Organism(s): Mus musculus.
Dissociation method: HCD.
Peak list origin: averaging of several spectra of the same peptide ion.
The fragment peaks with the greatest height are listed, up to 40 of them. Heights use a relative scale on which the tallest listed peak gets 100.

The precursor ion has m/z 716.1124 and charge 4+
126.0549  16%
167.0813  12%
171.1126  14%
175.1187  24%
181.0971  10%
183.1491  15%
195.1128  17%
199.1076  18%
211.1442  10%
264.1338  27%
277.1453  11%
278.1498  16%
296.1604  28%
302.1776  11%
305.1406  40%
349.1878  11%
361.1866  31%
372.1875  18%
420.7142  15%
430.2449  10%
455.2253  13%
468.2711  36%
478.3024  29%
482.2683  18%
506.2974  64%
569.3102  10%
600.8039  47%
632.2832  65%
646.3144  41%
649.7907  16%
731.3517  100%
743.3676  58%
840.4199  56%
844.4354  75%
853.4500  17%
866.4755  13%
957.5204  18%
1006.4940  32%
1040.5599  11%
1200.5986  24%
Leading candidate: [iTRAQ4plex]-C[Carbamidomethyl]PTEVLLTPPTPLPPPS[Phospho]PPPASTDR
ID confidence: very high, 99%
PTMs: an iTRAQ 4-plex tag on the N-terminus, carbamidomethylation on C1 and phosphorylation on S17
Elemental formula: C122[13C]3H202N30[15N]O41PS
Theoretical neutral mass: 2860.4204 Da
Matched intensity: 80%
Protein's organism: Mus musculus
Interpreted peaks: b5 731.3517 | b6 844.4354 | b4 632.2832 | int(PPTPL) 506.2974 | y7 743.3676 | y8 840.4199 | y12-H3PO4++ 600.8039 | y6 646.3144 | b1 305.1406 | y10-H3PO4 1006.4940 | int(TPP) 296.1604 | y1 175.1187 | y12-H3PO4 1200.5986 | y7++ 372.1875 | b7 957.5204 | int(PT) 199.1076 | y17-H3PO4++ 853.4500 | int(PP) 195.1128 | int(TPP-H2O) 278.1498 | y12++ 649.7907 | int(PL-CO) 183.1491 | y8++ 420.7142 | int(PT-CO) 171.1126 | y9-H3PO4++ 455.2253 | b8-H2O 1040.5599 | a1 277.1453 | int(PL) 211.1442 | int(PT-H2O) 181.0971